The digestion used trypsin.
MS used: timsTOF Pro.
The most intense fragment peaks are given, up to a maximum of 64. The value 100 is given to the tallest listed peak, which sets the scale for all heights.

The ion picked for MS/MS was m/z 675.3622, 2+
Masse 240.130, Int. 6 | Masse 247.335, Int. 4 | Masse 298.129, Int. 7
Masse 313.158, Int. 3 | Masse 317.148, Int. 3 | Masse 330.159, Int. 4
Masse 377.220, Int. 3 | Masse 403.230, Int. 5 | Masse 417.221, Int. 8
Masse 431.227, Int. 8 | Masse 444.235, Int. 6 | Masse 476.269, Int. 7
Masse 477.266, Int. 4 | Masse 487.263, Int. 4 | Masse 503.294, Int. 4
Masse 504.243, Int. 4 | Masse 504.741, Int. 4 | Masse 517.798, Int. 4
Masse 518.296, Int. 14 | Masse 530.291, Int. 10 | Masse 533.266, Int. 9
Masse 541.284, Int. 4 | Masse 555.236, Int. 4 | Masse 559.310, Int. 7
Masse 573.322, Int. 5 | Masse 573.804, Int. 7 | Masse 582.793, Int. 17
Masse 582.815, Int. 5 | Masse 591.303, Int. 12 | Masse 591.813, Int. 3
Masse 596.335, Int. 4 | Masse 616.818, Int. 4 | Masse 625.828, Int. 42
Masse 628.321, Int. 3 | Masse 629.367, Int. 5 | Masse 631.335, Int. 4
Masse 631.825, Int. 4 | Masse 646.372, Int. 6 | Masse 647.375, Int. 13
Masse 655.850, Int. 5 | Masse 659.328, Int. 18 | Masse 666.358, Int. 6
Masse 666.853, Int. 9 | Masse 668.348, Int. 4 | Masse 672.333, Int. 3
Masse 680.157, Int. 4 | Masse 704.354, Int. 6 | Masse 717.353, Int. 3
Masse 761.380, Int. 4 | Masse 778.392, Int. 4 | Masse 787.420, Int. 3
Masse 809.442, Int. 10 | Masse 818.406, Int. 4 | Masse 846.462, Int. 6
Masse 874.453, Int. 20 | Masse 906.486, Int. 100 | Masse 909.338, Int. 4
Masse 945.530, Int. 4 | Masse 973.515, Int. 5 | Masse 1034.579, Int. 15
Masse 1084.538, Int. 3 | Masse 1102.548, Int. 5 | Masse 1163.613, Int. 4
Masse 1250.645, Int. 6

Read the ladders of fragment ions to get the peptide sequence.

The precursor ion at m/z 675.3622 carries charge 2+, so its neutral mass is 1348.710 Da.

y-ion ladder, read starting at the C-terminus, from H2O plus a proton (19.018):
y(n) 476.269: +457.251 = a gap that this step does not resolve
y(n) 646.372: +170.103 = a gap consistent with A + V, or G + L/I
y(n) 809.442: +163.070 = Y
y(n) 906.486: +97.044 = P
y(n) 1034.579: +128.093 = K
y(n) 1163.613: +129.034 = E
y(n) 1250.645: +87.032 = S
The last y ion falls 99.07 short of MH+, which corresponds to V

Take a proton (1.007) as the start and read the b series from the N-terminus:
b(n) 444.235: +443.228 = a gap that this step does not resolve
b(n) 541.284: +97.049 = P
b(n) 704.354: +163.070 = Y
b(n) 761.380: +57.026 = G
b(n) 874.453: +113.073 = L/I
b(n) 973.515: +99.062 = V
b(n) 1102.548: +129.033 = E
MH+ minus water minus the last b ion: 229.16 = a gap consistent with K + T

Partial sequence: VSEKPYGLVE<229.16>. L = Leu or Ile.

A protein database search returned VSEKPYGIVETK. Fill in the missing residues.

TK weighs 229.143, for the gap of 229.16.
The peptide's calculated mass is 1348.724 Da.

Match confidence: 99%
Assigned peaks:
906.486,y8
625.828,y11^2
874.453,b8
1034.579,y9
809.442,y7
530.291,int. PYGIV
666.853,precursor-NH3^2
431.227,int. PYGI
573.804,y10-NH3^2
476.269,y4
444.235,b4
646.372,y6
1250.645,y11
666.358,precursor-H2O^2
846.462,a8
704.354,b6
573.322,y10-H2O^2
973.515,b9
1102.548,b10
761.380,b7
616.818,y11-H2O^2
517.798,y9^2
541.284,b5
1163.613,y10
487.263,b9^2
945.530,a9
1084.538,b10-H2O